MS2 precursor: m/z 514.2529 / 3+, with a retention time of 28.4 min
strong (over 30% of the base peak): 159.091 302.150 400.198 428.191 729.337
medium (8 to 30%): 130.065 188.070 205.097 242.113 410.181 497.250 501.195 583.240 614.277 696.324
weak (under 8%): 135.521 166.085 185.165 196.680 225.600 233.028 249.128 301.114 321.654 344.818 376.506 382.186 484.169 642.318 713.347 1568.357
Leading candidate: IVNGEEAVPGSWPW (0.90)
Monoisotopic mass: 1539.7358 Da
Error: +0.7 ppm
Organism: Bos taurus
Neutral mass: 1539.737 Da
Cleavage: one end was not made by the enzyme
Fragment ions: 159.091 = imm(W) | 185.165 = a2 | 205.097 = y1 | 242.113 = int(PGS) | 301.114 = int(NGE) | 302.150 = y2 | 428.191 = int(PGSW) | 614.277 = y5-H2O | 696.324 = b7-NH3 | 713.347 = b7 | 729.337 = y6

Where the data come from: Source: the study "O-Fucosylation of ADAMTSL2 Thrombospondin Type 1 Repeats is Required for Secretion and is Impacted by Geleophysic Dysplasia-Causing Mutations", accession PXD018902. Source organism: Mus musculus. The sample: strain: HEK293T (expression host); material: purified recombinant ADAMTSL2-Myc-6xHis protein. Digestion was done with chymotrypsin. Acquisition: HCD on Q Exactive.